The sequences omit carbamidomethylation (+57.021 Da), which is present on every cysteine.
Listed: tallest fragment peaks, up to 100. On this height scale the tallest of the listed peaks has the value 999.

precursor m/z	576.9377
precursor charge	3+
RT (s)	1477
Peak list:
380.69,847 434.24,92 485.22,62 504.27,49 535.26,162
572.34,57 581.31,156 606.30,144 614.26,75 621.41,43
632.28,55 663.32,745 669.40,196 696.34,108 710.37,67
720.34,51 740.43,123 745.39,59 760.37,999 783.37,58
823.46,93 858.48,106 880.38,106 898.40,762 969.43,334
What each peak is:
y5+: 535.26
y6+ +A: 606.30
y7+ +G: 663.32
y8+ +P: 760.37
y8++: 380.69
b4+: 434.24
b5+ +F: 581.31
b6+ +D: 696.34
b7+ +S: 783.37
b8+ +D: 898.40
b9+ +A: 969.43
b9++: 485.22
b8-H2O+: 880.38
First choice: KSFAFDSDAPGAGMAEK, secure, 99%
Modifications: none; Mass error: +5.1 ppm; Share of listed intensity explained: 82%; Backbone bonds with an ion: 9 of 16; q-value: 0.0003; Observed mass: 1727.791 Da

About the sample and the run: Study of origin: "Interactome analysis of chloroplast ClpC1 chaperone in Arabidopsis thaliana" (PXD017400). The sample originates from Arabidopsis thaliana. Experimental condition: material: rosette leaf, StrepTactin affinity eluate. Protease used: trypsin. The peptides were measured on Q Exactive.